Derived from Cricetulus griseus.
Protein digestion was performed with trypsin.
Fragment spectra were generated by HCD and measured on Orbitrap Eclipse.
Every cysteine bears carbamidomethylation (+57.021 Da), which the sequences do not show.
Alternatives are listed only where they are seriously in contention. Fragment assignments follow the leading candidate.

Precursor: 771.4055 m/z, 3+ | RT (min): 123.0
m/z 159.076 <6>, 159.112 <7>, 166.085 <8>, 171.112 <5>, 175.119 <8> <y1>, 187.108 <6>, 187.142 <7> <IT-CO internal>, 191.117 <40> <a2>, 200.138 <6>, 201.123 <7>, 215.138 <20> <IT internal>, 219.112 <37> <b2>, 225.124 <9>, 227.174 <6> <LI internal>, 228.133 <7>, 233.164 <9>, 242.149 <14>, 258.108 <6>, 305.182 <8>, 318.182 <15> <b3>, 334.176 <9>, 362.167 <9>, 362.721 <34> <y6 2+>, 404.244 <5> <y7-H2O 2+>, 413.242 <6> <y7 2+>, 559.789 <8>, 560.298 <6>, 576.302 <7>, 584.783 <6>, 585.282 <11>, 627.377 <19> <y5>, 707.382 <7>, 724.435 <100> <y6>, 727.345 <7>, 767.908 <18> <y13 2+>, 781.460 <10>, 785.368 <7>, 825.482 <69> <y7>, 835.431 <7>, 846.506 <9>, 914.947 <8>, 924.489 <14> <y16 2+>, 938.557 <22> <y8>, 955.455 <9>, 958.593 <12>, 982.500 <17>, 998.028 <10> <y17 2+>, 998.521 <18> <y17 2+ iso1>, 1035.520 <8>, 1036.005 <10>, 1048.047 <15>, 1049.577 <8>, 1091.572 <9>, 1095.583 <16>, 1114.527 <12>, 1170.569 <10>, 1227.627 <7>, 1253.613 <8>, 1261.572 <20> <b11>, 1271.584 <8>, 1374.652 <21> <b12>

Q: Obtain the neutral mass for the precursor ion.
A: The neutral mass is 2311.195 Da, from (m/z − 1.00728) × 3.

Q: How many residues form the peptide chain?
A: A total of 20 residues.

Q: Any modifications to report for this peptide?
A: Modifications to report: none.

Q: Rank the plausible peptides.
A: AFVFDVVHEGCLITPPELLR, probability 0.99

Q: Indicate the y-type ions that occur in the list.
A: y1, y5, y6, y7, y8, y13, y16 and y17.

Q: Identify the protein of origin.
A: Peroxisomal carnitine O-octanoyltransferase (H671_1g3423, A0A061IKE6), residues 392 to 411 (other genes whose proteins hold it: 1).

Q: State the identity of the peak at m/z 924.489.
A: The signal at m/z 924.489 corresponds to y16 2+, namely the last 16 residues (DVVHEGCLITPPELLR), charge 2+.

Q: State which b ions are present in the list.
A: b2, b3, b11 and b12.